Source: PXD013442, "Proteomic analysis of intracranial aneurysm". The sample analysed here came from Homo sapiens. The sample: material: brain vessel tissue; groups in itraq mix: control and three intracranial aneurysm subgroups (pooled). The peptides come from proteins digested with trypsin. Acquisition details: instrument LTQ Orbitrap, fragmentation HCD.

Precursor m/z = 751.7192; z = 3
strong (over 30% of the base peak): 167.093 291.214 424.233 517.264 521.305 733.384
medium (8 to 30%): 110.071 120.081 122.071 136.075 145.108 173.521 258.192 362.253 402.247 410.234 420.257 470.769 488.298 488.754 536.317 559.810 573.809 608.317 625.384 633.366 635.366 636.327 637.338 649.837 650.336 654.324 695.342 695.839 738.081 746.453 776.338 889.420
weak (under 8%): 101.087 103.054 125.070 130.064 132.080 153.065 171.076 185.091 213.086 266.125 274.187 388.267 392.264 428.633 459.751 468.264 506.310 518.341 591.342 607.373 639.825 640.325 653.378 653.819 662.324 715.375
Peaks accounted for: 291.21 -> y1+; 420.26 -> y2+; 521.31 -> y3+; 636.33 -> y4+; 733.38 -> y5+; 258.19 -> b1+; 506.31 -> b3+; 653.38 -> b4+; 424.23 -> b5++; 459.75 -> b6++; 517.26 -> b7++; 573.81 -> b8++; 653.82 -> b9++; 274.19 -> y1-NH3+; 402.25 -> y2-H2O+; 715.38 -> y5-H2O+; 488.30 -> b3-H2O+; 635.37 -> b4-H2O+; 695.34 -> b10-H2O++; 625.38 -> a4+; 185.09 -> int. PD-CO; 213.09 -> int. PD; 266.13 -> int. H(cam)A; 110.07 -> immonium H; 120.08 -> immonium F; 145.11 -> cleaved tag; 695.84 -> b10-H2O++ iso1
Leading candidate: (itraq4)-LFTFH(cam)ADIC(cam)TLPDTEK(itraq4)
Estimated confidence: 0.90
Alternative assignments: nothing close
Modified residues: an iTRAQ 4-plex tag on the N-terminus, carbamidomethylation on H5, carbamidomethylation on C9 and an iTRAQ 4-plex tag on K16
Backbone bonds with an ion: 13 of 15
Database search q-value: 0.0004
Residues the ladder does not order: F2-T3, T10-L11